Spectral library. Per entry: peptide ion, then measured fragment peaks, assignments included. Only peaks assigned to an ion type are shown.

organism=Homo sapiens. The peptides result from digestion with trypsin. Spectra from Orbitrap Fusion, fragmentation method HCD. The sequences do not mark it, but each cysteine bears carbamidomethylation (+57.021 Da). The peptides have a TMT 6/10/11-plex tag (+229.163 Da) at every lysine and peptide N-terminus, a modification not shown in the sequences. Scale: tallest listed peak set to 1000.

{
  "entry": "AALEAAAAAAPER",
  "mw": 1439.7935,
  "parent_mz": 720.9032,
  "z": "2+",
  "peakList": {"158.091": [72, "y1-NH3"], "175.119": [605, "y1"], "199.108": [59, "internal-PE-CO"], "214.118": [50, "internal-AAA"], "227.102": [153, "internal-PE"], "230.170": [1000, "intact tag"], "273.212": [251, "a1"], "285.154": [52, "internal-AAAA"], "301.207": [474, "b1"], "344.249": [169, "a2"], "372.244": [497, "b2"], "384.187": [540, "y3-NH3"], "401.213": [173, "y3"], "455.223": [78, "y4-NH3"], "457.334": [54, "a3"], "472.250": [93, "y4"], "485.328": [245, "b3"], "543.286": [63, "y5"], "586.374": [80, "a4"], "614.372": [425, "b4"], "685.402": [394, "b5"], "898.517": [321, "b8"], "956.481": [251, "y10"], "969.557": [269, "b9"], "1040.591": [127, "b10"], "1069.563": [306, "y11"], "1140.595": [360, "y12"]}
}
ID confidence: 0.99

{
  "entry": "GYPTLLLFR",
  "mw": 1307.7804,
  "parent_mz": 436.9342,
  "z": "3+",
  "peakList": {"120.080": [323, "immonium F"], "136.076": [94, "immonium Y"], "158.092": [98, "y1-NH3"], "171.112": [39, "internal-PT-CO"], "175.119": [467, "y1"], "199.107": [47, "internal-PT"], "199.180": [118, "internal-LL-CO"], "227.175": [76, "internal-LL"], "230.170": [151, "intact tag"], "287.191": [251, "b1"], "305.161": [241, "y2-NH3"], "322.186": [194, "y2"], "418.243": [84, "y3-NH3"], "422.259": [351, "a2"], "435.270": [410, "y3"], "450.254": [1000, "b2"], "548.354": [531, "y4"], "620.357": [83, "a4"], "630.341": [323, "b4-H2O"], "648.359": [292, "b4"], "661.441": [195, "y5"], "733.442": [62, "a5"], "761.435": [54, "b5"], "762.479": [45, "y6"]}
}
ID confidence: 0.99